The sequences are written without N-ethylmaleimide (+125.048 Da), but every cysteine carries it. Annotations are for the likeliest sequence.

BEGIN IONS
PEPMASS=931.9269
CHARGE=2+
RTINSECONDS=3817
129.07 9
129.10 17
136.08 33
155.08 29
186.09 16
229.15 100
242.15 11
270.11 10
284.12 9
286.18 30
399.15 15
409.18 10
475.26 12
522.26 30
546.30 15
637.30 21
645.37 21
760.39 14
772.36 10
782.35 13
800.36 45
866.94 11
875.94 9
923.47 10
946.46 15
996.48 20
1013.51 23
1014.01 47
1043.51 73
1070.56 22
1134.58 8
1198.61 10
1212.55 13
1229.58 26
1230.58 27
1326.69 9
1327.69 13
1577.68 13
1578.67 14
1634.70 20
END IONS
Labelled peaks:
y2 229.15
b7 800.36
imm(Y) 136.08
y3 286.18
internal GP 155.08
b6 637.30
b9 996.48
b15 1634.70
b14 13C 1578.67
b7-H2O 782.35
b14 1577.68
b11 1212.55
a7 772.36
b4 409.18
internal DGP 270.11
Leading candidate: SPSHLDYPVSESYDGPL (confidence 99%)
Mass error: +1.2 ppm
Explained intensity: 45%
Cleavages seen: 7 of 16
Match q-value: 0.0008
Protein's organism: Caenorhabditis elegans
Precursor neutral mass: 1861.839 Da
Termini: one end was not made by the enzyme
Order taken from the database: S1-H4, L5-D6, P8-V9, S10-E11, S12-D14, P16-L17

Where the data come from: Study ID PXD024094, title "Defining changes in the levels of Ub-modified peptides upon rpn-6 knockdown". Species: Caenorhabditis elegans. Recorded for this sample: material: whole worms; genotype: wild type; time: day 5 of adulthood; extract: diGly (K-ε-GG) peptide enrichment; treatment: rpn-6 RNAi. Digestion of the proteins employed trypsin. The instrument was Q Exactive HF, and the fragmentation method was HCD.